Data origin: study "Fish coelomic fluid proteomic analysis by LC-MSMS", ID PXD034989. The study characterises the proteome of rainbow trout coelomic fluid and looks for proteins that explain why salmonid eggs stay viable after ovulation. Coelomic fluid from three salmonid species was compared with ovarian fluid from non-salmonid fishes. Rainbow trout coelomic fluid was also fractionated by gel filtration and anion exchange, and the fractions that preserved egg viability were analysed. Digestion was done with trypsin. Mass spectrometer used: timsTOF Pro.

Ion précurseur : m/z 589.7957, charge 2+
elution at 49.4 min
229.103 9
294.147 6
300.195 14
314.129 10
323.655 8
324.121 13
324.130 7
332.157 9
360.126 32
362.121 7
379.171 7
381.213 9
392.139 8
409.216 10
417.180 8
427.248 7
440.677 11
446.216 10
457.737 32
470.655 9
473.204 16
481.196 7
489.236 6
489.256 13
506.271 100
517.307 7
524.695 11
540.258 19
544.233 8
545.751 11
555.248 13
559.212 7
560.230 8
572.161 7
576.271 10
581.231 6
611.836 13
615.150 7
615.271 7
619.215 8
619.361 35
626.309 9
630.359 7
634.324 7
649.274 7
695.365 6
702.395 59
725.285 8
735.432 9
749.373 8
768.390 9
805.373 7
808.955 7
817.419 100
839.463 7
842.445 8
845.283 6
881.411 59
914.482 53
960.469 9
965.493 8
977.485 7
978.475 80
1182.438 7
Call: VTPDM[Oxidation]LPSFR (confidence 0.99)
PTMs: oxidation on M5
Elemental formula: C52H83N13O16S
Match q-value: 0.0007
Precursor neutral mass: 1177.577 Da
Order taken from the database: D4-M5, S8-R10
Peak identities:
| m/z | ion |
|---|---|
| 409.216 | y3+ |
| 506.271 | y4+ |
| 619.361 | y5+ |
| 881.411 | y7+ |
| 978.475 | y8+ |
| 540.258 | y9++ |
| 560.230 | b5+ |
| 489.236 | y4-NH3+ |
| 749.373 | y6-NH3+ |
| 817.419 | y7-CH4SO+ |
| 960.469 | y8-H2O+ |
| 332.157 | int PSF |
| 473.204 | int PDM[Oxidation]L |